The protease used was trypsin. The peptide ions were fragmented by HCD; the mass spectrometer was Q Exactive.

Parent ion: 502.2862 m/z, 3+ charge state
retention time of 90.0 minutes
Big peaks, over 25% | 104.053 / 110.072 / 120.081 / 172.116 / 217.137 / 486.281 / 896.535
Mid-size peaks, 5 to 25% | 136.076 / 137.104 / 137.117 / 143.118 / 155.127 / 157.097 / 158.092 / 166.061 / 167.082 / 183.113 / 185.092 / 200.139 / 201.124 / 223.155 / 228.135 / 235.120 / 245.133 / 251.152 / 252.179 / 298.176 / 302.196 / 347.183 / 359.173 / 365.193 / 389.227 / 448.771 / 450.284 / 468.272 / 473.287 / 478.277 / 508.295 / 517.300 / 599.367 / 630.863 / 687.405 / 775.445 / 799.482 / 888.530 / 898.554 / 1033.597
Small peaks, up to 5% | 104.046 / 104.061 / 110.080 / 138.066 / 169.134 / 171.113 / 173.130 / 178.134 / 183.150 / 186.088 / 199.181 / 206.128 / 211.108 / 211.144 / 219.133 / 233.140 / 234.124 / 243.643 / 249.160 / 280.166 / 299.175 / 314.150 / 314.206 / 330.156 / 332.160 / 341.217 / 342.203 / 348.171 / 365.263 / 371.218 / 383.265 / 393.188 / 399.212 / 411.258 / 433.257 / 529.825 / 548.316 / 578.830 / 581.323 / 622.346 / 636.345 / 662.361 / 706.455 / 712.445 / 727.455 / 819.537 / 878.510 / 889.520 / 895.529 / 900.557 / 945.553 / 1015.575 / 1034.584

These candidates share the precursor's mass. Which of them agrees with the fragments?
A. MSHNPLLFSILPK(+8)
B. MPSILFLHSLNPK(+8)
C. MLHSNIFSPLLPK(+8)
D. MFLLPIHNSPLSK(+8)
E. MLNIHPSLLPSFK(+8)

It's E: MLNIHPSLLPSFK(+8). Totals of matched b and y ions: 5 for A, 3 for B, 6 for C, 2 for D and 16 for E.

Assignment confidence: 99%
Peak assignments: 104.053 is imm M | 110.072 is imm H | 120.081 is imm F | 137.117 is y1-H2O | 155.127 is y1 | 157.097 is internal PS-CO | 167.082 is internal PS-H2O | 173.130 is internal SL-CO | 183.113 is internal SL-H2O | 183.150 is internal LP-CO | 185.092 is internal PS | 200.139 is internal LN-CO | 201.124 is internal SL | 211.144 is internal LP | 217.137 is a2 | 223.155 is internal IH-CO | 228.135 is internal LN | 235.120 is internal HP | 243.643 is y4++ | 245.133 is b2 | 251.152 is internal IH | 280.166 is internal PSL-H2O | 298.176 is internal PSL | 302.196 is y2 | 314.150 is internal PSF-H2O | 314.206 is internal SLL | 332.160 is internal PSF | 341.217 is internal LNI | 359.173 is b3 | 365.193 is internal NIH | 371.218 is y3-H2O | 389.227 is y3 | 411.258 is internal PSLL | 448.771 is y8++ | 468.272 is y4-H2O | 478.277 is internal LNIH | 486.281 is y4 | 508.295 is y9-H2O++ | 517.300 is y9++ | 599.367 is y5 | 622.346 is y11-NH3++ | 630.863 is y11++ | 687.405 is y12++ | 712.445 is y6 | 799.482 is y7 | 896.535 is y8 | 1015.575 is y9-H2O | 1033.597 is y9